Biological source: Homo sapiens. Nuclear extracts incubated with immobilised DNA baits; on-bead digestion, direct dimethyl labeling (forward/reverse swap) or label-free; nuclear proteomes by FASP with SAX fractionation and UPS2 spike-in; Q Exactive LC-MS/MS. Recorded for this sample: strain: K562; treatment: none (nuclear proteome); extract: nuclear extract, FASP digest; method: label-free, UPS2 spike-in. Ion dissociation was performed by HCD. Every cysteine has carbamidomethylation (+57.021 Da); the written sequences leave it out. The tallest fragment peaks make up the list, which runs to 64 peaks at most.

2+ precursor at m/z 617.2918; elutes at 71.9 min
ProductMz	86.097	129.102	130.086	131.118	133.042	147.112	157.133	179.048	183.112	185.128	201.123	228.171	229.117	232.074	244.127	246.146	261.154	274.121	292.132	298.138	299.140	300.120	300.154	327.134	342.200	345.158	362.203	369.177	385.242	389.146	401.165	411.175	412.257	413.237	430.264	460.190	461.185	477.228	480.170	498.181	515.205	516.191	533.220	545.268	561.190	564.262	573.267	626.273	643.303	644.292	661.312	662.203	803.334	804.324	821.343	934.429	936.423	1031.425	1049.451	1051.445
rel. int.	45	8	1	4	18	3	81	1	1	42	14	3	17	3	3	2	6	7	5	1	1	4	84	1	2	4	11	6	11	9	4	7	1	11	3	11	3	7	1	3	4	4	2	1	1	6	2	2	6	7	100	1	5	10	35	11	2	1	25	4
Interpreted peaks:
86.10 → immonium L/I
129.10 → y1-H2O
130.09 → y1-NH3
133.04 → immonium C(cam)
147.11 → y1
157.13 → a2
185.13 → b2
201.12 → internal-LD-CO
229.12 → internal-LD
244.13 → y2-NH3
261.15 → y2
274.12 → y5-NH3++
300.12 → internal-PSD
300.15 → b3
342.20 → internal-LDL
362.20 → y3
385.24 → a4
389.15 → internal-DLC
401.17 → internal-PSDT
411.18 → y7++
413.24 → b4
477.23 → y4
515.21 → internal-PSDTN
564.26 → y5
573.27 → b5
643.30 → y6-H2O
644.29 → y6-NH3
661.31 → y6
803.33 → y7-H2O
804.32 → y7-NH3
821.34 → y7
934.43 → y8
1049.45 → y9
Peptide matches:
* ALDLCPSDTNK - confident
Mods: only the fixed ones; Molecular formula: C50H84N14O20S; Theoretical neutral mass: 1232.5707 Da; Precursor mass error: -1.3 ppm; Matched intensity: 89%; Bond coverage: 9 of 10; Source protein: Pre-mRNA-processing factor 19 (PRPF19, Q9UMS4); Position in protein: 226-236; Protein's organism: Homo sapiens